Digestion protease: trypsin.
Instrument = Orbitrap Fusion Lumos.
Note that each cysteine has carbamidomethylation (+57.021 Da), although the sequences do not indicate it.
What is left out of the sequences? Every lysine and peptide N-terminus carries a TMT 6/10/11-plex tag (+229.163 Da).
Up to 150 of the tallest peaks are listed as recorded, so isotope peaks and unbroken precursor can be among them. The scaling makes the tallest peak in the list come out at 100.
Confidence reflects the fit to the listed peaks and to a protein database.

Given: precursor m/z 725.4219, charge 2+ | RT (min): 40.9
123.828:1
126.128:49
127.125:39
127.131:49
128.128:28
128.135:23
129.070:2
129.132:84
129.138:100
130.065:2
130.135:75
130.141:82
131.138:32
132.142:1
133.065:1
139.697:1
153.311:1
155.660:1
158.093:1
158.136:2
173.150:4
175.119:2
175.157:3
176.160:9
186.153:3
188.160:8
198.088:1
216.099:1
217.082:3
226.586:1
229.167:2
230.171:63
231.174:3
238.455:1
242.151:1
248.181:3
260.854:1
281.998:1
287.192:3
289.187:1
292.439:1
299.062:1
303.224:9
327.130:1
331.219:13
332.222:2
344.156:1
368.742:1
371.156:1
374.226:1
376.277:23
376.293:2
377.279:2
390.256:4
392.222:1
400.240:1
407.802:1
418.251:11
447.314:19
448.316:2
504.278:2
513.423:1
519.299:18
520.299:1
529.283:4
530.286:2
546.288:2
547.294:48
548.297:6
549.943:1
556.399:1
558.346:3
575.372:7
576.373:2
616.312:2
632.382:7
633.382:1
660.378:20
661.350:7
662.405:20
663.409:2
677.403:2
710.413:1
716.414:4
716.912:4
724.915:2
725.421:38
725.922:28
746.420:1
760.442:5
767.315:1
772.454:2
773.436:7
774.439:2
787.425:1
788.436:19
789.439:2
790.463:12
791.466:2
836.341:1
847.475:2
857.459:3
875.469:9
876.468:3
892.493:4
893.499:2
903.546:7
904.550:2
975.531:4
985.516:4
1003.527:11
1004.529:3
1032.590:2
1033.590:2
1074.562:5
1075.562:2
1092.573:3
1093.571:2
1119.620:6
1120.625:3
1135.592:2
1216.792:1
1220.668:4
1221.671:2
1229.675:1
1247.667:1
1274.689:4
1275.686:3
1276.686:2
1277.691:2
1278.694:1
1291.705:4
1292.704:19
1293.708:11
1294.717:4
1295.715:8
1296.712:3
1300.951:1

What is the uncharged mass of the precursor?
Computed: 1448.829 Da. Method: (m/z − 1.00728) × 2.

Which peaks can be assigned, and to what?
* 376.277 = y1 +K
* 447.314 = y2 +A
* 575.372 = y3 +Q
* 662.405 = y4 +S
* 790.463 = y5 +Q
* 903.546 = y6 +I
* 1032.590 = y7 +E
* 1119.620 = y8 +S
* 331.219 = b1 +T
* 418.251 = b2 +S
* 547.294 = b3 +E
* 660.378 = b4 +I
* 788.436 = b5 +Q
* 875.469 = b6 +S
* 1003.527 = b7 +Q
* 1074.562 = b8 +A
* 558.346 = y3-NH3
* 772.454 = y5-H2O
* 773.436 = y5-NH3
* 400.240 = b2-H2O
* 529.283 = b3-H2O
* 857.459 = b6-H2O
* 985.516 = b7-H2O
* 303.224 = a1
* 390.256 = a2
* 519.299 = a3
* 632.382 = a4
* 760.442 = a5
* 847.475 = a6
* 975.531 = a7
* 716.414 = parent-H2O 2+
* 725.421 = parent 2+
* 198.088 = int. QS-H2O
* 216.099 = int. QS
* 217.082 = int. SE
* 242.151 = int. IQ
* 344.156 = int. QSQ
* 230.171 = cleaved tag
* 126.128 = reporter ion
* 127.125 = reporter ion
* 127.131 = reporter ion
* 128.128 = reporter ion
* 128.135 = reporter ion
* 129.132 = reporter ion
* 129.138 = reporter ion
* 130.135 = reporter ion
* 130.141 = reporter ion
* 131.138 = reporter ion
* 132.142 = reporter ion isotope
* 231.174 = cleaved tag isotope
* 332.222 = b1 isotope
* 377.279 = y1 isotope
* 448.316 = y2 isotope
* 520.299 = a3 isotope
* 530.286 = b3-H2O isotope
* 548.297 = b3 isotope
* 576.373 = y3 isotope
* 633.382 = a4 isotope
* 663.409 = y4 isotope
* 716.912 = parent-H2O 2+ isotope
* 725.922 = parent 2+ isotope
* 774.439 = y5-NH3 isotope
* 789.439 = b5 isotope
* 791.466 = y5 isotope
* 876.468 = b6 isotope
* 904.550 = y6 isotope
* 1004.529 = b7 isotope
* 1075.562 = b8 isotope
* 1120.625 = y8 isotope

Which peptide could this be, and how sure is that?
TSEIQSQAK
ID confidence: secure, 99%

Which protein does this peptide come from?
Apolipoprotein A-II (Apoa2, P09813), residues 54 to 62.

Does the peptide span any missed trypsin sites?
None were missed.

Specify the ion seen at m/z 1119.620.
The ion at m/z 1119.620 is y8, corresponding to the last 8 residues (SEIQSQAK), charge 1+.

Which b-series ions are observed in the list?
b1, b2, b3, b4, b5, b6, b7 and b8.